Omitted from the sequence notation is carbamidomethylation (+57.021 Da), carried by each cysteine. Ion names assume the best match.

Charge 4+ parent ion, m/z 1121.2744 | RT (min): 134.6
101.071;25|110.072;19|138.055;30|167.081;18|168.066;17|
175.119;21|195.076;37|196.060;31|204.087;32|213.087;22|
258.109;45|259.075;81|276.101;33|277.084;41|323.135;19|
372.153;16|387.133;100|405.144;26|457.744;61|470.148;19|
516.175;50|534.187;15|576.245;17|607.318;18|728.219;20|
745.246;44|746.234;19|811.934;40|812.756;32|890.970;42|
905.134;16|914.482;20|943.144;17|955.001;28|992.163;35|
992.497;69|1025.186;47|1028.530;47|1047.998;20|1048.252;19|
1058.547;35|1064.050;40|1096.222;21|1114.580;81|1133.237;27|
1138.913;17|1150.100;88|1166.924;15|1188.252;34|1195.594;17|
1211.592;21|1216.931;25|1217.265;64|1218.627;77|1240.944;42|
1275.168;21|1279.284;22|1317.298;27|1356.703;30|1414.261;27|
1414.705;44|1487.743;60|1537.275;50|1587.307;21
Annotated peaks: 101.071 is immonium Q; 110.072 is immonium H; 175.119 is y1; 213.087 is b2-CH4SO; 258.109 is internal-QE; 259.075 is b2-H2O; 276.101 is internal-M[+15.9949]Q; 277.084 is b2; 372.153 is internal-QEN; 387.133 is b3-H2O; 405.144 is b3; 457.744 is y8++; 516.175 is b4-H2O; 534.187 is b4; 607.318 is y11++; 745.246 is b6-H2O; 746.234 is b6-NH3; 811.934 is y15++; 812.756 is y23+++; 890.970 is y17++; 914.482 is y8; 943.144 is y26+++; 955.001 is y18++; 992.163 is y27+++; 992.497 is y27+++ 13C; 1025.186 is y28+++; 1028.530 is y19++; 1064.050 is y20++; 1096.222 is y30+++; 1114.580 is y21++; 1138.913 is y31+++; 1150.100 is y22++; 1216.931 is y33+++; 1217.265 is y33+++ 13C; 1218.627 is y23++; 1275.168 is y24++; 1356.703 is y25++; 1487.743 is y27++; 1537.275 is y28++
Candidate: EM[+15.9949]QENDASM[+15.9949]QNVVFDYLHATAFQGTPLAQAVEGPSENVRR, very high, 99%
Calculated mass: 4481.0652 Da
Share of listed intensity explained: 72%
Bond coverage: 22 of 39
Taxon: Mus musculus
Observed mass: 4481.068 Da

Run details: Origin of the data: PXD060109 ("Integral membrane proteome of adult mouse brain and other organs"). The sample comes from Mus musculus. Cleaved with trypsin.